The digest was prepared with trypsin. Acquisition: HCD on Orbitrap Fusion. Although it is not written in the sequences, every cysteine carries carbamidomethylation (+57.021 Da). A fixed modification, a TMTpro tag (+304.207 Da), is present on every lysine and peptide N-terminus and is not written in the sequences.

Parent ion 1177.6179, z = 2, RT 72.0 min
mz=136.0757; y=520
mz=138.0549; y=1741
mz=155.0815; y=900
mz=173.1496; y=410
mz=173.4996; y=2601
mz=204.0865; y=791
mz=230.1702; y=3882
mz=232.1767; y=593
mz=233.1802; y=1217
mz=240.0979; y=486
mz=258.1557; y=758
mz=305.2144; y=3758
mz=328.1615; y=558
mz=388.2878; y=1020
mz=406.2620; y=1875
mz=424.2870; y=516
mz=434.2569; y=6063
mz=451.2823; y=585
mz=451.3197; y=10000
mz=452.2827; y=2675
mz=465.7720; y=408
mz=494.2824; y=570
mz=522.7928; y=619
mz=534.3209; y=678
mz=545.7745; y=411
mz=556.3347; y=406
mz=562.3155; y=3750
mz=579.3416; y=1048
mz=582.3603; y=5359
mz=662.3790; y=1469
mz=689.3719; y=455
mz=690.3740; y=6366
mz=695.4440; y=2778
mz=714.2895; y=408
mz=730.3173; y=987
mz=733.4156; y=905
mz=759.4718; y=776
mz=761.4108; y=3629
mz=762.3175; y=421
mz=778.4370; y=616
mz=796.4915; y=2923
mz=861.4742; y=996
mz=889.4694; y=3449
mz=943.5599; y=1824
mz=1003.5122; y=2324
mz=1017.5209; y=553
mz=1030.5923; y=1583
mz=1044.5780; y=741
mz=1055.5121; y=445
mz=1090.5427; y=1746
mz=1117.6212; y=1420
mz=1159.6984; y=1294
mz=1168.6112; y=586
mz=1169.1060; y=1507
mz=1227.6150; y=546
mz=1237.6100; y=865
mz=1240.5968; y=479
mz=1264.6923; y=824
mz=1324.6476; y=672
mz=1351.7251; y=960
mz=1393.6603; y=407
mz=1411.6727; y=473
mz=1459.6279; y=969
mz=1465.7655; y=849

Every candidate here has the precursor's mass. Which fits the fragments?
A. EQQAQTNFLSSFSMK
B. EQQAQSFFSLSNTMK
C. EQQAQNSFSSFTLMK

Best fit: C
b and y ions that find a matching peak: 8 for A, 8 for B and 20 for C.

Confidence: confident
Peaks accounted for: 451.32 y1, 690.37 b3, 434.26 b1, 582.36 y2, 305.21 intact tag, 562.32 b2, 761.41 b4, 889.47 b5, 796.49 y4, 695.44 y3, 1003.51 b6, 406.26 a1, 943.56 y5, 1090.54 b7, 1030.59 y6, 1169.11 precursor-NH3^2, 662.38 a3, 1117.62 y7, 861.47 a5, 1351.73 y9, 733.42 a4, 1237.61 b8, 1465.77 y10, 1264.69 y8, 534.32 a2, 1324.65 b9, 1168.61 precursor-H2O^2, 328.16 int QQA, 1411.67 b10, 1393.66 b10-H2O